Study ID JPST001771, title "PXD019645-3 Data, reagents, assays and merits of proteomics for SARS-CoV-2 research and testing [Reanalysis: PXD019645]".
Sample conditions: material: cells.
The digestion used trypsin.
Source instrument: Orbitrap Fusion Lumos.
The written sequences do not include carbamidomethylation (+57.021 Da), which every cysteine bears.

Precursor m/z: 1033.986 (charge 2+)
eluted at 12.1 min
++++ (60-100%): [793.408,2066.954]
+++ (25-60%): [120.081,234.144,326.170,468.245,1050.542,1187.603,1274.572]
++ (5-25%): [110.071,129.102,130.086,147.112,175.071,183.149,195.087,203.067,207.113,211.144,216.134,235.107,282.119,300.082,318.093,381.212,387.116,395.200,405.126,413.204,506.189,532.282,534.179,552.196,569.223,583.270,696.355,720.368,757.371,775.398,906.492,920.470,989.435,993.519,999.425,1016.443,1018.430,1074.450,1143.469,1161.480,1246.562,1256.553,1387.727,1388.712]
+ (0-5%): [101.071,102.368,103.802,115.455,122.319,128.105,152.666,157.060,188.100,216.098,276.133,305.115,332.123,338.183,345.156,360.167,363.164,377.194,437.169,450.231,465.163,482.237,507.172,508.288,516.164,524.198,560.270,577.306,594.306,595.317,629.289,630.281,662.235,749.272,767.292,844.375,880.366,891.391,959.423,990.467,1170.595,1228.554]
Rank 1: SDDSFQSLHGSLPLDSFSK (very high)
Modified residues: none | Elemental formula: C90H135N23O33 | Neutral mass: 2065.957 Da | Order not fixed by the main ion series: S7-L8
Labelled peaks: {"imm. Q": 101.071, "imm. H": 110.071, "imm. F": 120.081, "y1-H2O": 129.102, "y1-NH3": 130.086, "y1": 147.112, "a2": 175.071, "int(LP-CO)": 183.149, "int(HG)": 195.087, "b2": 203.067, "int(SF-CO)": 207.113, "int(LP)": 211.144, "int(QS)": 216.098, "y2-H2O": 216.134, "y2": 234.144, "int(SF)": 235.107, "int(FQ)": 276.133, "int(HGS)": 282.119, "b3-H2O": 300.082, "b3": 318.093, "int(PLD)": 326.170, "int(SLH)": 338.183, "int(SFQ-H2O)": 345.156, "int(SFQ)": 363.164, "y3": 381.212, "b4-H2O": 387.116, "int(SLHG)": 395.200, "b4": 405.126, "int(PLDS)": 413.204, "int(DSFS)": 437.169, "y4-H2O": 450.231, "int(DDSF)": 465.163, "y4": 468.245, "a5": 524.198, "b5-H2O": 534.179, "b5": 552.196, "int(PLDSF)": 560.270, "y5": 583.270, "y11 2+": 594.306, "b6-H2O": 662.235, "y6": 696.355, "b7-H2O": 749.272, "y7-H2O": 775.398, "y7": 793.408, "b8": 880.366, "y8": 906.492, "y18 2+": 990.467, "y9": 993.519, "b9-H2O": 999.425, "y10": 1050.542, "b10": 1074.450, "b11-H2O": 1143.469, "b11": 1161.480, "y11": 1187.603, "a12": 1246.562, "b12-H2O": 1256.553, "b12": 1274.572, "y13": 1387.727, "p": 2066.954}